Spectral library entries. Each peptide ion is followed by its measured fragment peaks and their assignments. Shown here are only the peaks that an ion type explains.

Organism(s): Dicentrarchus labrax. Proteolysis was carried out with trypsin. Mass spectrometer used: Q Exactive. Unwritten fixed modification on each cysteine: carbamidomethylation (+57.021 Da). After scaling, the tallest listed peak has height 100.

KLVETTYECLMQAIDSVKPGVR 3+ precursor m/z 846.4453
* 175.119 (61) = y1
* 187.108 (9) = int SV
* 200.102 (14) = int QA
* 201.123 (15) = int VE-CO
* 224.177 (9) = b2-H2O
* 229.118 (22) = int VE
* 242.187 (11) = b2
* 254.150 (16) = int PGV
* 260.105 (10) = int MQ
* 274.121 (11) = int CL
* 300.155 (13) = int AID
* 323.244 (9) = b3-H2O
* 341.255 (16) = b3
* 342.203 (11) = int LVE
* 371.731 (11) = y7++
* 428.261 (100) = y4
* 429.242 (11) = y8++
* 485.788 (10) = y9++
* 556.357 (51) = y5
* 655.424 (18) = y6
* 740.348 (9) = b12-NH3++
* 742.456 (55) = y7
* 784.375 (15) = b13++
* 817.439 (50) = b7-H2O
* 857.483 (91) = y8
* 970.568 (60) = y9
* 1041.613 (49) = y10
* 1124.531 (17) = b9
* 1152.641 (20) = y11-NH3
* 1169.661 (36) = y11
* 1237.612 (45) = b10
* 1300.712 (40) = y12
* 1368.655 (28) = b11
Certainty: near certain, 99%